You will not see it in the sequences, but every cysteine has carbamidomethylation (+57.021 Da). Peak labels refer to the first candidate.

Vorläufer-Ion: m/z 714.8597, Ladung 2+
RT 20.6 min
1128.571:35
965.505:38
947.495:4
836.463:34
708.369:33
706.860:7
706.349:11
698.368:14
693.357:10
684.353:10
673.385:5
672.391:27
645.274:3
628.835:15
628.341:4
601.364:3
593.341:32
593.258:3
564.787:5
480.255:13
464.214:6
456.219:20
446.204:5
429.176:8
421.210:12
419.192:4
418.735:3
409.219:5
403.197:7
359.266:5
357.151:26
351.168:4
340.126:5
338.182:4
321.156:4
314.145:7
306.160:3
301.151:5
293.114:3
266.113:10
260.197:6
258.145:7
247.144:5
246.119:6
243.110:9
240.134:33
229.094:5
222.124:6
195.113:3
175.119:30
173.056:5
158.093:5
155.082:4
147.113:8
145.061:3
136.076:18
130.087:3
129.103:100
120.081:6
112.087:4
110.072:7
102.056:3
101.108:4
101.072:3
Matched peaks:
175.12: y1
338.18: y2
409.22: y3
480.26: y4
593.34: y5
708.37: y6
836.46: y7
418.74: y7++
965.51: y8
1128.57: y9
564.79: y9++
628.84: y10++
173.06: b1
301.15: b2
464.21: b3
593.26: b4
158.09: y1-NH3
321.16: y2-NH3
947.50: y8-H2O
446.20: b3-H2O
145.06: a1
706.35: prec-NH3++
240.13: int EK-H2O
258.15: int EK
293.11: int YE
403.20: int KYE-H2O
421.21: int KYE
101.11: immonium K
102.06: immonium E
112.09: immonium R-NH3
136.08: immonium Y
Sequence: [+43.0058]-EKYEKDIAAYR
ID confidence: 0.99
Calculated mass: 1427.7045 Da | Precursor error: +0.2 ppm | Neutral mass: 1427.705 Da

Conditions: The biological material was derived from Homo sapiens. The sample: material: lung tissue; clinical group: lung squamous cell carcinoma tumor; method: label-free LC-MS/MS, Q Exactive, basic reversed-phase fractionation; fraction: bRPLC fraction 01. Cleavage enzyme: trypsin. Fragmentation technique: HCD.